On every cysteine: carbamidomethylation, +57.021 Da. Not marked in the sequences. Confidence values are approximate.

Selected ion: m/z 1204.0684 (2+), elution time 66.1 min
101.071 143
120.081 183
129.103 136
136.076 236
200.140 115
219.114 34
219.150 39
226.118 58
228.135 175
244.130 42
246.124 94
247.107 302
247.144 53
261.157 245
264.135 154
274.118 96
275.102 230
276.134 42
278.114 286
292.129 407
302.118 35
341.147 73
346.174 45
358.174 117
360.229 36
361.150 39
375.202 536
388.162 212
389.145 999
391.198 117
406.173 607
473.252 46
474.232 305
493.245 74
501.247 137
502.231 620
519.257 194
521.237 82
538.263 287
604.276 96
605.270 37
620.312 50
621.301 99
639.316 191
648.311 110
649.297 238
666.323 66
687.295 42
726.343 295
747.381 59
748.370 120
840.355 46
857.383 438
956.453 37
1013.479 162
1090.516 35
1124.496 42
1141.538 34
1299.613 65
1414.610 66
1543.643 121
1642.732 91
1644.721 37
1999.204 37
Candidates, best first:
* QYNLFVVEDSAQGVMSTYNNK | 0.99
Modifications: none; Theoretical neutral mass: 2406.1162 Da; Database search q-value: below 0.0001; Measured neutral mass: 2406.122 Da; Order not fixed by the main ion series: Q1-Y2, S10-A11, N20-K21
Annotated peaks:
- 389.145: b3-17
- 502.231: b4-17
- 406.173: b3
- 375.202: y3
- 857.383: y7
- 292.129: b2
- 726.343: y6
- 538.263: y4
- 278.114: internal-YN
- 261.157: y2
- 649.297: b5-17
- 136.076: immonium Y
- 275.102: b2-17
- 388.162: b3-18
- 519.257: b4
- 639.316: y5
- 120.081: immonium F
- 228.135: internal-NL
- 1013.479: y9
- 264.135: a2
- 101.071: a1
- 501.247: b4-18
- 129.103: y1-18
- 1543.643: y14
- 748.370: b6-17
- 391.198: internal-YNL
- 358.174: y3-17
- 200.140: internal-NL-28
- 648.311: b5-18
- 621.301: y5-18
- 274.118: b2-18
- 1642.732: y15
- 521.237: y4-17
- 666.323: b5
- 1414.610: y13
- 1299.613: y12
- 747.381: b6-18
- 247.144: internal-FV
- 840.355: y7-17
- 244.130: y2-17
- 1124.496: y10-17
- 219.150: internal-FV-28
- 956.453: y8
- 360.229: internal-LFV
- 1090.516: b9-18
- 1141.538: y10

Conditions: enzyme=trypsin. Acquired on Q Exactive.